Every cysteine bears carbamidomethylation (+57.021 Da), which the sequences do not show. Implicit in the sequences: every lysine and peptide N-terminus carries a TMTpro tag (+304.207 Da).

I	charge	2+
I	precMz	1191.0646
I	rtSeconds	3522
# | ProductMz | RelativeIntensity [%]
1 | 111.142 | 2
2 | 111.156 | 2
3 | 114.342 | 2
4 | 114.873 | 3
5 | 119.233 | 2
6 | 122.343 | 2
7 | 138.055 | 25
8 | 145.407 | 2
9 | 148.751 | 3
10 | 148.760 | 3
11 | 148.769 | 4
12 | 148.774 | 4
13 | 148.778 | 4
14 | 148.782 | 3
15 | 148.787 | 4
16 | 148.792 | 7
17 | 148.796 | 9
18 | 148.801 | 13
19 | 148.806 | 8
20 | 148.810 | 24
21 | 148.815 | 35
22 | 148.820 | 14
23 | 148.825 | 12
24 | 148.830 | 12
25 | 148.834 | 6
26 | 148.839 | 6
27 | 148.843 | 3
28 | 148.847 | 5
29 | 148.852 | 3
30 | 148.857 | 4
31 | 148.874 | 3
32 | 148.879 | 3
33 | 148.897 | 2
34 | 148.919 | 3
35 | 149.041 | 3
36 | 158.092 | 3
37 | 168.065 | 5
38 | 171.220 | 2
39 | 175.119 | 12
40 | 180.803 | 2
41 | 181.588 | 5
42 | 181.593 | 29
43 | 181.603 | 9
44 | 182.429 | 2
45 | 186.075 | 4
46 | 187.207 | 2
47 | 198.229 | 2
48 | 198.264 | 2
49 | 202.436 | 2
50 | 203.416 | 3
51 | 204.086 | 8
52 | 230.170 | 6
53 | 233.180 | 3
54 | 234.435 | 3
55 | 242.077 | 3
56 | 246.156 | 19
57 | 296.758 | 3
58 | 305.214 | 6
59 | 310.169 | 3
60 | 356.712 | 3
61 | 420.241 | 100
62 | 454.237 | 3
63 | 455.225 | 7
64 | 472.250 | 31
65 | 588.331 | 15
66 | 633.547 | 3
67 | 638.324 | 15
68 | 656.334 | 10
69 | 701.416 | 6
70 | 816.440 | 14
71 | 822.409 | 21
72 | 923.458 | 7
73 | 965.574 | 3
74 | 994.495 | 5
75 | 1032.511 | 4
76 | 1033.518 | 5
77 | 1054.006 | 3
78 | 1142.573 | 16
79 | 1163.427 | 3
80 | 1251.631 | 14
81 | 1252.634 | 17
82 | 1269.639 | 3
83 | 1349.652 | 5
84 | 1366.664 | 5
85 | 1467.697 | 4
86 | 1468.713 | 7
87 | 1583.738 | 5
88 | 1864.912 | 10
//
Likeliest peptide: DPALDTNGSLATPS(+79.97)PSPEAR at M+1
Chance of being right: 65%
Next best: DPALDTNGSLATPSPS(+79.97)PEAR at M+1 (confidence 20%); something else (confidence 15%)
The peaks do not settle the modification site.
Protein match: LIM domain-binding protein 3 (Ldb3, Q9JKS4); Residues: 108-127
Ions assigned (top candidate):
- 158.092: y1-NH3
- 175.119: y1
- 246.156: y2
- 305.214: intact tag
- 420.241: b1
- 454.237: y4-H2O
- 455.225: y4-NH3
- 472.250: y4
- 588.331: b3
- 638.324: y6-H2O
- 656.334: y6
- 701.416: b4
- 816.440: b5
- 822.409: y8-H3PO4
- 923.458: y9-H3PO4
- 994.495: y10-H3PO4
- 1251.631: y13-H3PO4
- 1252.634: y13-H3PO4 isotope

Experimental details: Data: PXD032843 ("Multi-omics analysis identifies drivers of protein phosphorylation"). The sample comes from Mus musculus. Recorded for this sample: strain: Collaborative Cross strains (mixed in multiplex); material: heart; treatment: fasted 6 hours; extract: Fe-NTA phosphopeptide enrichment; multiplexed samples: male and female mice of 58 Collaborative Cross strains plus pooled reference. Peptides were produced with trypsin as the protease. Fragmentation mode: HCD.